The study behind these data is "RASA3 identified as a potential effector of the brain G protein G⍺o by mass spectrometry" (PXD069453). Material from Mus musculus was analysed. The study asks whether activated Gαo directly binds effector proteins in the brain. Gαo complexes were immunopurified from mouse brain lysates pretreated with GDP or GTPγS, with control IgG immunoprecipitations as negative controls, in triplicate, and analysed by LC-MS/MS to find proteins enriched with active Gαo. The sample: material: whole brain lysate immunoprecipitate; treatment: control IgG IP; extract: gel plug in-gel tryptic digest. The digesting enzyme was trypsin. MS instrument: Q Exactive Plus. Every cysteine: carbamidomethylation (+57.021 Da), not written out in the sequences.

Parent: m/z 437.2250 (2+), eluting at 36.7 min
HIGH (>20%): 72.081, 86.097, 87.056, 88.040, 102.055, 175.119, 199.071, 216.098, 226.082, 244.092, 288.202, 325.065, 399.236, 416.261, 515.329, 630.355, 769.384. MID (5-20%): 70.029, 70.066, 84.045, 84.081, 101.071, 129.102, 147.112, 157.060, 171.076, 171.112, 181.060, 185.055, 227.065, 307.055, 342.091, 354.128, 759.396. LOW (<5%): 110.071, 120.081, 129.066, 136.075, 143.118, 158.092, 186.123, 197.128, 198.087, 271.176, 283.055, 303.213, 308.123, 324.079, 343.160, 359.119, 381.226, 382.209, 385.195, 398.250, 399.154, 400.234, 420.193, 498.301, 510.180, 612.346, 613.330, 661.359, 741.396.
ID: NEDVQLR - high, 99%
Elemental formula: C35H60N12O14 | Precursor mass error: +0.3 ppm | Intensity explained: 72% | Order not fixed by the main ion series: none
Peaks accounted for:
72.081	imm(V)
84.045	imm(E-18)
86.097	imm(L/I)
87.056	a(1)
88.040	imm(D)
101.071	imm(Q)
102.055	imm(E)
158.092	y(1)-17
175.119	y(1)
216.098	a(2)
226.082	b(2)-18
227.065	b(2)-17
244.092	b(2)
271.176	y(2)-17
288.202	y(2)
342.091	b(3)-17
343.160	internal DVQ
359.119	b(3)
398.250	y(3)-18
399.236	y(3)-17
416.261	y(3)
498.301	y(4)-17
515.329	y(4)
612.346	y(5)-18
613.330	y(5)-17
630.355	y(5)
759.396	y(6)